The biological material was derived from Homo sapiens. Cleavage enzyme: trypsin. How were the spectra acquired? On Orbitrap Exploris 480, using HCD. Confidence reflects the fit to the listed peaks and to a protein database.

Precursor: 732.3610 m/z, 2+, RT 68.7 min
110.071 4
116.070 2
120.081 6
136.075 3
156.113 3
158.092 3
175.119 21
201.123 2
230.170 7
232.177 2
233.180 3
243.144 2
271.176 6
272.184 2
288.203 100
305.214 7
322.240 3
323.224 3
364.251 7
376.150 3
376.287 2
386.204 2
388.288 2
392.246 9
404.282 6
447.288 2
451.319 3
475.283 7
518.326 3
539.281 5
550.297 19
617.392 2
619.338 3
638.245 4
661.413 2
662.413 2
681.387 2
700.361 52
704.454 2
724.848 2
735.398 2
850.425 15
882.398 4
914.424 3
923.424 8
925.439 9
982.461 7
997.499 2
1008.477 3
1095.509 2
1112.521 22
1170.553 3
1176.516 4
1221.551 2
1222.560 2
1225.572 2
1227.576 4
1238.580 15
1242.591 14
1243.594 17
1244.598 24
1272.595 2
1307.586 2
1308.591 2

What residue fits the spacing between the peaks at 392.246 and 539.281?
Observed difference: 147.035. Matching residue: methionine (M) with oxidation. Residue mass: 147.035.

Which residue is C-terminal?
Arginine, written R.

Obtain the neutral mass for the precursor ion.
By the relation M = (m/z − 1.00728) × 2, M is 1462.707 Da.

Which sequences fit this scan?
[+304.2071]-SM[+15.9949]PYDFDIR (99%)

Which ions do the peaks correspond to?
120.081 [immonium F], 136.075 [immonium Y], 158.092 [y1-NH3], 175.119 [y1], 271.176 [y2-NH3], 288.203 [y2], 305.214 [whole tag], 364.251 [a1], 376.150 [int. PYD], 386.204 [y3-NH3], 392.246 [b1], 475.283 [b2-CH4SO], 539.281 [b2], 550.297 [y4], 638.245 [int. PYDFD], 700.361 [p-CH4SO++], 735.398 [b4-CH4SO], 850.425 [b5-CH4SO], 914.424 [b5], 925.439 [y7], 997.499 [b6-CH4SO], 1008.477 [y8-CH4SO], 1112.521 [b7-CH4SO], 1176.516 [b7]

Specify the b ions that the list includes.
b1, b2, b5 and b7.

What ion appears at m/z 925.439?
The ion observed at m/z 925.439 is y7. It represents the last 7 residues (PYDFDIR), charge 1+.

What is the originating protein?
Extracellular sulfatase Sulf-1 (SULF1, Q8IWU6), residues 331 to 339.